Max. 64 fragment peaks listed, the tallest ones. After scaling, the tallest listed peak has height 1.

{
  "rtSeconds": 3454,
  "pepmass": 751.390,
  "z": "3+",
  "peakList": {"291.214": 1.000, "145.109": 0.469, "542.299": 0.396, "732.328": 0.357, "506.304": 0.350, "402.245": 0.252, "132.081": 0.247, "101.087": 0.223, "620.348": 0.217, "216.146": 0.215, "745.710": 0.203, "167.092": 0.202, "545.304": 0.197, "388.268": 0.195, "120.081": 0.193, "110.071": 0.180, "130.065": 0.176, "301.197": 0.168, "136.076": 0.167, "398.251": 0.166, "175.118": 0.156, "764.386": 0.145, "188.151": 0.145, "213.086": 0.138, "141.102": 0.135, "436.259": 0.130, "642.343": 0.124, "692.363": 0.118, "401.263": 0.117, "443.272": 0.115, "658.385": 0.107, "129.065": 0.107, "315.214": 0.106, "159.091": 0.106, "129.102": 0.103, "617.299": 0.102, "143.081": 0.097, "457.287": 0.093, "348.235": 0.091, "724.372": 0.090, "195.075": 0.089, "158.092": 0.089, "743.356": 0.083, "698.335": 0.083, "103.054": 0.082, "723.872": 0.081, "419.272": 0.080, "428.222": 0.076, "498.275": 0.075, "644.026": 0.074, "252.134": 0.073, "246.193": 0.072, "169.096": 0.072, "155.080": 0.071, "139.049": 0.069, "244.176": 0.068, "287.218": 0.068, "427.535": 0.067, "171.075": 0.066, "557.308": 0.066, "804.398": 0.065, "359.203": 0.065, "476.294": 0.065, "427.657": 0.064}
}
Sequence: (itraq4)-AVTELGRPDAEYWNSQK(itraq4)
Assignment confidence: high
Modified residues: an iTRAQ 4-plex tag on the N-terminus and an iTRAQ 4-plex tag on K17 | Elemental formula: C94[13C]6H154N26[15N]2O31 | Monoisotopic mass: 2251.1477 Da | Cleavages seen: 12 of 16
Peak annotations:
- imm(Y), 136.08
- cleaved tag, 145.11
- imm(W), 159.09
- a_1, 188.15
- PD internal, 213.09
- b_1, 216.15
- a_2, 287.22
- y_1, 291.21
- b_2, 315.21
- a_3, 388.27
- b_3-H2O, 398.25
- y_2-H2O, 401.26
- y_2-NH3, 402.25
- y_2, 419.27
- b_7++, 436.26
- y_3, 506.30
- b_9++, 542.30
- b_4, 545.30
- y_4, 620.35
- b_11++, 642.34
- b_5, 658.39
- b_12++, 723.87
- b_12++ iso1, 724.37
- p-NH3+++, 745.71

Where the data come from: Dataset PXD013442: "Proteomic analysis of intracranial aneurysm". Sample species: Homo sapiens. Conditions of this sample: material: brain vessel tissue; groups in itraq mix: control and three intracranial aneurysm subgroups (pooled). Peptides were produced with trypsin as the protease. Instrument: LTQ Orbitrap; fragmentation: HCD.